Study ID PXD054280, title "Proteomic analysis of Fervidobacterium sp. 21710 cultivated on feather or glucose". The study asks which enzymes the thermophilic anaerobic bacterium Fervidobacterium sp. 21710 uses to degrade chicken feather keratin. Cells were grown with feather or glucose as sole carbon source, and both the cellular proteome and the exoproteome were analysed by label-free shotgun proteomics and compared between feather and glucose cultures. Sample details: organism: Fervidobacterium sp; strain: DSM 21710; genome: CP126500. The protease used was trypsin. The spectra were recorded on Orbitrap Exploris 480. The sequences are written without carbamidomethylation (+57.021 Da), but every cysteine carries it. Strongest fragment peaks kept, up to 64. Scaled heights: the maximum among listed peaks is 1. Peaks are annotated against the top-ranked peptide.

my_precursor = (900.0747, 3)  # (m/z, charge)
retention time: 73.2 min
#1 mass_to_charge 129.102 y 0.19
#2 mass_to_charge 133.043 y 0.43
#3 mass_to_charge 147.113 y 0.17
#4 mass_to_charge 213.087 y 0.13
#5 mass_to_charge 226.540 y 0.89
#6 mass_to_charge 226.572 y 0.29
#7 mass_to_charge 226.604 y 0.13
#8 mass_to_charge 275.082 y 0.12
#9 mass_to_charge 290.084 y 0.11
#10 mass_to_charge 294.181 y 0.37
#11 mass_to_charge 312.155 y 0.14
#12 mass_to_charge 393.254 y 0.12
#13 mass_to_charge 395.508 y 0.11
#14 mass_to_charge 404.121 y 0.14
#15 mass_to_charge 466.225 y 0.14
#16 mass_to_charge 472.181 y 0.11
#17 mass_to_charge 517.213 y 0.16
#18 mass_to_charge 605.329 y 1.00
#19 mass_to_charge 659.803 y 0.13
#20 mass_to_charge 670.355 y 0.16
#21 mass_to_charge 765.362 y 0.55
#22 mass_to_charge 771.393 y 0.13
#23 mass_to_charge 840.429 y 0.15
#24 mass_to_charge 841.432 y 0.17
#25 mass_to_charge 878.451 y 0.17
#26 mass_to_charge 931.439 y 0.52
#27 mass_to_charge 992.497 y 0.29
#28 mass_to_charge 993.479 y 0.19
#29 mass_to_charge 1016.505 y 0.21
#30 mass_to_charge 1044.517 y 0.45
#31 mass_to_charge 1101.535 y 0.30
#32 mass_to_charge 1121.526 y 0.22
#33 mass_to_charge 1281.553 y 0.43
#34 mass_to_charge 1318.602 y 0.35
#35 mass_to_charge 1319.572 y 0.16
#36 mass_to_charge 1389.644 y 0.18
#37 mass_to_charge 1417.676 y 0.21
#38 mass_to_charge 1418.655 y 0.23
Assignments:
y1 +K: 147.11
y2 +F: 294.18
y3 +V: 393.25
y5 +PD: 605.33
y6 +C: 765.36
y7 +L: 878.45
y8 +N: 992.50
y9 +E: 1121.53
y10 +C: 1281.55
b6: 670.36
b7 +T: 771.39
b8 +C: 931.44
b8++: 466.23
b9 +I: 1044.52
b10 +G: 1101.54
b12 +CG: 1318.60
b12++: 659.80
b13 +V: 1417.68
y1-H2O: 129.10
int PD: 213.09
int GCG: 275.08
int CE: 290.08
int PDV: 312.16
int CENL: 517.21
immonium C(cam): 133.04
Call: VRVDEATCIGCGVCENLCPDVFK
Confidence in the match: near certain
PTMs: only the fixed ones
Molecular formula: C111H180N32O38S4
Precursor error: +0.1 ppm
Explained intensity: 70%
Backbone bonds with an ion: 15 of 22
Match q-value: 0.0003
Observed mass: 2697.202 Da